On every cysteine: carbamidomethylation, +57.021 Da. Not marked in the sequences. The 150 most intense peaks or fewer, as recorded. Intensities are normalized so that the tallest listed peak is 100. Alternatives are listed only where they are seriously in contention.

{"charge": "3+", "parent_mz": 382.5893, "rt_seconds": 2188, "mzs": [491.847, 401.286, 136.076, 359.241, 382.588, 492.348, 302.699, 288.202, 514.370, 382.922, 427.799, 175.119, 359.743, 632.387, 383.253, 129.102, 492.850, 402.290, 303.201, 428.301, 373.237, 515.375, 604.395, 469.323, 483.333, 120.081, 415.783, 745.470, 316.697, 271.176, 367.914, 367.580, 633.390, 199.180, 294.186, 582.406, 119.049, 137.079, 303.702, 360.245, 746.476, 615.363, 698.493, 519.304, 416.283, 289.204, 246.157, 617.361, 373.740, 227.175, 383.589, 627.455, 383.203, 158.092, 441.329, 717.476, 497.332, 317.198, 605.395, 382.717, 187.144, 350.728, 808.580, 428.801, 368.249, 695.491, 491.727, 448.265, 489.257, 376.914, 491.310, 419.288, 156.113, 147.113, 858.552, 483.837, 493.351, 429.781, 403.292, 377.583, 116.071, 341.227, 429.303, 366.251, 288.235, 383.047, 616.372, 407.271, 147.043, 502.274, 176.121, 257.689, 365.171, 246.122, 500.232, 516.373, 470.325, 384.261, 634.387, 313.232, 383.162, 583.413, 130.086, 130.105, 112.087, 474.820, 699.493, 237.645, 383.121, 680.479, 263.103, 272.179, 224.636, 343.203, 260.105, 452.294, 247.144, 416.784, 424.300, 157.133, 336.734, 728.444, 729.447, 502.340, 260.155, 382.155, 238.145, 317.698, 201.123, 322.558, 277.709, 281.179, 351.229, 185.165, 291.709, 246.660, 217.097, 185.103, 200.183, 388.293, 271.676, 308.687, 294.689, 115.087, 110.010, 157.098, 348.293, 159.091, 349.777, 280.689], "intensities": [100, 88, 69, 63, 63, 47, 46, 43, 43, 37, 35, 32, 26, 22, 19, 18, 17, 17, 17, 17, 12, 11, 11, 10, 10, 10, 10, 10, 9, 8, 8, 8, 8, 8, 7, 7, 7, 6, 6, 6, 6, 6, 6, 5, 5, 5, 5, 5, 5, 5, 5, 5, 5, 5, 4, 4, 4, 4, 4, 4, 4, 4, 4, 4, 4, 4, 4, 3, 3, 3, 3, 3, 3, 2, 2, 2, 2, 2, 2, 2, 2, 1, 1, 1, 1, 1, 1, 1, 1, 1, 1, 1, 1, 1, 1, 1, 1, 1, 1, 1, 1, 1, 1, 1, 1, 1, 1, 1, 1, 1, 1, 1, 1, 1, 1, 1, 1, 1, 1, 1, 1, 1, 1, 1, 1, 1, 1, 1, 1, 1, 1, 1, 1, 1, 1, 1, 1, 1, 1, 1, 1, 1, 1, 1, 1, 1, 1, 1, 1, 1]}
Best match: YKRALLLLR
Estimated confidence: 0.99
PTMs: none
Mass error: +1.4 ppm
Explained intensity: 68%
Bond coverage: 8 of 8
Organism: Homo sapiens
Observed mass: 1144.746 Da
Ions assigned:
ion	m/z
immonium R-NH3	112.09
immonium Y	136.08
immonium Y iso1	137.08
y1-NH3	158.09
y1	175.12
y1 iso1	176.12
internal LL-CO	199.18
internal LL-CO iso1	200.18
b3++	224.64
internal LL	227.18
y4++	257.69
b4++	260.16
y2-NH3	271.18
y2-NH3 iso1	272.18
y2	288.20
y2 iso1	289.20
b5++	316.70
b5++ iso1	317.20
b5++ iso2	317.70
internal RAL	341.23
b6++	373.24
b6++ iso1	373.74
parent-NH3+++	376.91
parent+++	382.59
parent+++ iso1	382.92
y3	401.29
y3 iso1	402.29
y3 iso2	403.29
y7-NH3++	419.29
y7++	427.80
y7++ iso1	428.30
y7++ iso2	428.80
y7++ iso3	429.30
b7++	429.78
b3	448.27
internal KRAL	469.32
internal KRAL iso1	470.33
y8-NH3++	483.33
y8-NH3++ iso1	483.84
a4	491.31
y8++	491.85
y8++ iso1	492.35
y8++ iso2	492.85
y8++ iso3	493.35
b4-NH3	502.27
y4	514.37
y4 iso1	515.38
b4	519.30
a5	604.40
a5 iso1	605.40
b5-NH3	615.36
b5-NH3 iso1	616.37
y5	627.46
b5	632.39
b5 iso1	633.39
y6	698.49
y6 iso1	699.49
a6	717.48
b6-NH3	728.44
b6	745.47
b6 iso1	746.48
b7	858.55

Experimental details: The biological material was derived from Homo sapiens. Proteolytic enzyme: trypsin. Frag. method: HCD.